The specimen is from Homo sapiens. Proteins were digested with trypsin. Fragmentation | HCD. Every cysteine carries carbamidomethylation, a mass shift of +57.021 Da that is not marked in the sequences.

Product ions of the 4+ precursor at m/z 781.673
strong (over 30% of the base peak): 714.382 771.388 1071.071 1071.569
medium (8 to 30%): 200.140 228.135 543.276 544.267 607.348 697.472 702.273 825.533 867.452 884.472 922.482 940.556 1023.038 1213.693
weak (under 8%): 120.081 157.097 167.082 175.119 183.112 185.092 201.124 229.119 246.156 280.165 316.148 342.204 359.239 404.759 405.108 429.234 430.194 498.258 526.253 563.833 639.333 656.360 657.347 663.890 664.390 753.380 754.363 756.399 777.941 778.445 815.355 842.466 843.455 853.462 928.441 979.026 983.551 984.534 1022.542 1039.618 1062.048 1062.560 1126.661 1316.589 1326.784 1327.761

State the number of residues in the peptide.
28 residues long.

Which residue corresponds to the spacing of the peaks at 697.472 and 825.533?
The gap comes to 128.061. The residue that fits is glutamine (Q), residue mass 128.059.

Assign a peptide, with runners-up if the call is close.
* NLSDLIDLVPSLCEDLLSSVDQPLKIAR, confident, 99%

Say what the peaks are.
157.097 = PS-28 internal; 167.082 = PS-18 internal; 175.119 = y1; 183.112 = LS-18 internal; 185.092 = PS internal; 200.140 = a2; 201.124 = LS internal; 228.135 = b2; 229.119 = DL internal; 246.156 = y2; 316.148 = LSD internal; 342.204 = DLI internal; 359.239 = y3; 404.759 = y7-17^2; 405.108 = CED internal; 429.234 = LSDL internal; 430.194 = b4; 526.253 = b5-17; 543.276 = b5; 563.833 = y10^2; 607.348 = y11^2; 639.333 = b6-17; 656.360 = b6; 663.890 = y12^2; 664.390 = y12^2 isotope; 697.472 = y6; 702.273 = PSLCED internal; 714.382 = y19^3; 753.380 = b7-18; 754.363 = b7-17; 771.388 = b7; 777.941 = y14^2; 778.445 = y14^2 isotope; 825.533 = y7; 842.466 = y15^2; 867.452 = b8-17; 884.472 = b8; 922.482 = y16^2; 940.556 = y8; 979.026 = y17^2; 1022.542 = y18^2; 1023.038 = y18^2 isotope; 1039.618 = y9; 1062.560 = y19-17^2; 1071.071 = y19^2; 1071.569 = y19^2 isotope; 1126.661 = y10; 1213.693 = y11; 1326.784 = y12

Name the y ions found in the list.
y1, y2, y3, y6, y7, y8, y9, y10, y11, y12, y14, y15, y16, y17, y18 and y19.

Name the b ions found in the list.
b2, b4, b5, b6, b7 and b8.

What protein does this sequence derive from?
F-actin-capping protein subunit beta (CAPZB, P47756), residues 24 to 51.

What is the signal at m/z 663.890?
The peak at m/z 663.890 is assigned to y12^2, which represents the last 12 residues (LSSVDQPLKIAR), charge 2+.